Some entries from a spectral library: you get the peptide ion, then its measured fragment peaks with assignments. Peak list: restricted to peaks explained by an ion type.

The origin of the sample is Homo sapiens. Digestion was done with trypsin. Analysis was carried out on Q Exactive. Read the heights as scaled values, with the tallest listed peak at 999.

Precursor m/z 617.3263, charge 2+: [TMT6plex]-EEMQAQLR
mz 112.09 intens 64 <imm R-NH3>
mz 158.09 intens 201 <y1-NH3>
mz 175.12 intens 438 <y1>
mz 230.17 intens 999 <intact tag>
mz 271.18 intens 89 <y2-NH3>
mz 288.20 intens 58 <y2>
mz 331.22 intens 292 <a1>
mz 359.21 intens 313 <b1>
mz 460.26 intens 105 <a2>
mz 487.30 intens 52 <y4>
mz 488.25 intens 431 <b2>
mz 591.30 intens 110 <a3>
mz 619.29 intens 365 <b3>
mz 719.36 intens 129 <a4>
mz 746.40 intens 182 <y6>
mz 747.35 intens 448 <b4>
mz 818.39 intens 275 <b5>
mz 875.43 intens 148 <y7>
mz 946.45 intens 120 <b6>
Chance of being right: 0.99

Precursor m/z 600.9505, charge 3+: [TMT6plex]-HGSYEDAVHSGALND
mz 110.07 intens 999 <imm H>
mz 134.04 intens 126 <y1>
mz 136.08 intens 448 <imm Y>
mz 184.12 intens 111 <b1 2+>
mz 207.09 intens 68 <internal HS-H2O>
mz 212.63 intens 40 <b2 2+>
mz 225.10 intens 145 <internal HS>
mz 230.17 intens 319 <intact tag>
mz 231.06 intens 111 <y2-NH3>
mz 237.13 intens 40 <internal VH>
mz 247.14 intens 36 <b3-H2O 2+>
mz 248.09 intens 63 <y2>
mz 256.14 intens 63 <b3 2+>
mz 264.11 intens 55 <internal HSG-H2O>
mz 282.12 intens 116 <internal HSG>
mz 339.23 intens 67 <a1>
mz 353.16 intens 132 <internal HSGA>
mz 367.23 intens 164 <b1>
mz 402.20 intens 48 <b5 2+>
mz 424.25 intens 108 <b2>
mz 450.70 intens 40 <b6-H2O 2+>
mz 459.71 intens 280 <b6 2+>
mz 483.29 intens 102 <a3>
mz 493.27 intens 110 <b3-H2O>
mz 495.23 intens 120 <b7 2+>
mz 511.28 intens 310 <b3>
mz 613.29 intens 39 <b9 2+>
mz 646.35 intens 78 <a4>
mz 647.80 intens 76 <b10-H2O 2+>
mz 674.34 intens 93 <b4>
mz 676.31 intens 102 <b11-H2O 2+>
mz 685.32 intens 65 <b11 2+>
mz 803.39 intens 68 <b5>
mz 900.40 intens 38 <b6-H2O>
mz 918.41 intens 461 <b6>
mz 961.45 intens 51 <a7>
mz 989.45 intens 484 <b7>
mz 1060.53 intens 141 <a8>
mz 1070.51 intens 37 <b8-H2O>
mz 1088.52 intens 387 <b8>
Chance of being right: 0.99

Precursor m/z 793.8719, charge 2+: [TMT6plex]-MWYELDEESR
mz 136.08 intens 198 <imm Y>
mz 158.09 intens 202 <y1-NH3>
mz 159.09 intens 156 <imm W>
mz 175.12 intens 293 <y1>
mz 201.12 intens 56 <internal LD-CO>
mz 217.08 intens 55 <internal ES>
mz 229.12 intens 79 <internal LD>
mz 230.17 intens 999 <intact tag>
mz 245.08 intens 85 <internal DE>
mz 245.12 intens 115 <y2-NH3>
mz 262.15 intens 459 <y2>
mz 293.11 intens 53 <internal YE>
mz 333.21 intens 163 <a1>
mz 361.21 intens 315 <b1>
mz 391.19 intens 61 <y3>
mz 479.19 intens 63 <internal WYE>
mz 487.20 intens 43 <internal ELDE>
mz 502.22 intens 63 <y4-H2O>
mz 519.29 intens 50 <a2>
mz 520.23 intens 265 <y4>
mz 547.29 intens 169 <b2>
mz 635.26 intens 49 <y5>
mz 710.35 intens 130 <b3>
mz 748.34 intens 75 <y6>
mz 839.39 intens 187 <b4>
mz 1067.50 intens 167 <b6>
mz 1226.53 intens 73 <y9>
Chance of being right: 0.99

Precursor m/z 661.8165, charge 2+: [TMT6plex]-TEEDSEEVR
mz 112.09 intens 84 <imm R-NH3>
mz 158.09 intens 259 <y1-NH3>
mz 175.12 intens 587 <y1>
mz 199.07 intens 63 <internal SE-H2O>
mz 217.08 intens 79 <internal SE>
mz 230.17 intens 999 <intact tag>
mz 241.08 intens 64 <internal EE-H2O>
mz 257.16 intens 119 <y2-NH3>
mz 259.09 intens 77 <internal EE>
mz 274.19 intens 733 <y2>
mz 303.22 intens 88 <a1>
mz 331.22 intens 108 <b1>
mz 346.12 intens 71 <internal SEE>
mz 403.23 intens 104 <y3>
mz 432.26 intens 74 <a2>
mz 460.26 intens 174 <b2>
mz 561.31 intens 56 <a3>
mz 589.30 intens 179 <b3>
mz 619.30 intens 492 <y5>
mz 704.33 intens 538 <b4>
mz 734.33 intens 118 <y6>
mz 763.36 intens 74 <a5>
mz 773.35 intens 111 <b5-H2O>
mz 791.36 intens 253 <b5>
mz 863.37 intens 78 <y7>
mz 892.41 intens 195 <a6>
mz 902.39 intens 82 <b6-H2O>
mz 920.40 intens 317 <b6>
mz 992.42 intens 103 <y8>
mz 1021.45 intens 116 <a7>
mz 1049.44 intens 216 <b7>
Chance of being right: 0.99

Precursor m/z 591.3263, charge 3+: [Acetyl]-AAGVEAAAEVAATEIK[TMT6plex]
mz 114.05 intens 101 <b1>
mz 115.09 intens 119 <internal AA-CO>
mz 143.08 intens 136 <internal AA>
mz 155.08 intens 109 <internal AT-H2O>
mz 157.10 intens 143 <a2>
mz 173.09 intens 76 <internal AT>
mz 185.09 intens 808 <b2>
mz 201.09 intens 237 <internal EA>
mz 201.12 intens 54 <internal VE-CO>
mz 214.12 intens 118 <a3>
mz 228.13 intens 50 <internal AGV>
mz 229.12 intens 102 <internal VE>
mz 230.17 intens 240 <intact tag>
mz 231.10 intens 72 <internal TE>
mz 242.11 intens 999 <b3>
mz 254.11 intens 63 <internal EAA-H2O>
mz 272.12 intens 162 <internal EAA>
mz 282.14 intens 54 <internal VEA-H2O>
mz 286.14 intens 68 <internal GVE>
mz 300.15 intens 172 <internal VEA>
mz 313.19 intens 97 <a4>
mz 341.18 intens 162 <b4>
mz 343.16 intens 132 <internal EAAA>
mz 357.18 intens 74 <internal AGVE>
mz 371.19 intens 69 <internal VEAA>
mz 376.27 intens 859 <y1>
mz 470.22 intens 125 <b5>
mz 489.36 intens 525 <y2>
mz 541.26 intens 95 <b6>
mz 600.39 intens 82 <y3-H2O>
mz 618.40 intens 243 <y3>
mz 719.45 intens 219 <y4>
mz 790.49 intens 171 <y5>
mz 843.51 intens 81 <y6-H2O>
mz 861.52 intens 132 <y6>
Chance of being right: 0.99